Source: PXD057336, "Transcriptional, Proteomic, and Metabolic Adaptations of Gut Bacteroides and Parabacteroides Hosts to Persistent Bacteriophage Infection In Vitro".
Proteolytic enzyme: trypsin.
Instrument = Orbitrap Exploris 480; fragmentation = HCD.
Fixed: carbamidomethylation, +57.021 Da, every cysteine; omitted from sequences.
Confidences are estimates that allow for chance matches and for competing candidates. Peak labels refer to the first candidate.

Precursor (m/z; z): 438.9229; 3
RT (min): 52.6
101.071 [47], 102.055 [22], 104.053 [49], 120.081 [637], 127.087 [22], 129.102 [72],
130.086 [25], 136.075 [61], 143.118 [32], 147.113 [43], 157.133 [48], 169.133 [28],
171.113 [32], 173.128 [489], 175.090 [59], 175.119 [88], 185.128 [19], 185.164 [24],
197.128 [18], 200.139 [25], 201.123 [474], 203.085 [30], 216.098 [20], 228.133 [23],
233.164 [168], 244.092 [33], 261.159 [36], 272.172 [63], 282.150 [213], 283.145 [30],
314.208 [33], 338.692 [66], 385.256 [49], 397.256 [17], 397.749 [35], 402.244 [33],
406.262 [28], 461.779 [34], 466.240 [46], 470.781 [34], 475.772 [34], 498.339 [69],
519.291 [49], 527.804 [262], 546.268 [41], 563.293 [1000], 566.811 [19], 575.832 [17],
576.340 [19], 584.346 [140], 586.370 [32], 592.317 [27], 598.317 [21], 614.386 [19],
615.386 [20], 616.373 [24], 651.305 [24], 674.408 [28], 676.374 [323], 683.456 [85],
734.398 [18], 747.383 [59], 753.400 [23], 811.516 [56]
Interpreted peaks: 175.119 y1 +R | 272.172 y2 +P | 385.256 y3 +L | 498.339 y4 +I | 683.456 y6 +GK | 811.516 y7 +Q | 406.262 y7++ | 470.781 y8++ +E | 527.804 y9++ +N | 584.346 y10++ +L | 261.159 b2 +FL | 397.749 y7-NH3++ | 461.779 y8-H2O++ | 519.291 y9-NH3++ | 575.832 y10-NH3++ | 233.164 a2 | 101.071 immonium Q | 102.055 immonium E | 120.081 immonium F
Putative IDs:
  FLNEQGKILPR: 0.99
Calculated mass: 1313.7456 Da; Mass error: +1.0 ppm; Intensity explained: 34%; Bonds covered: 9 of 10; Order taken from the database: G6-K7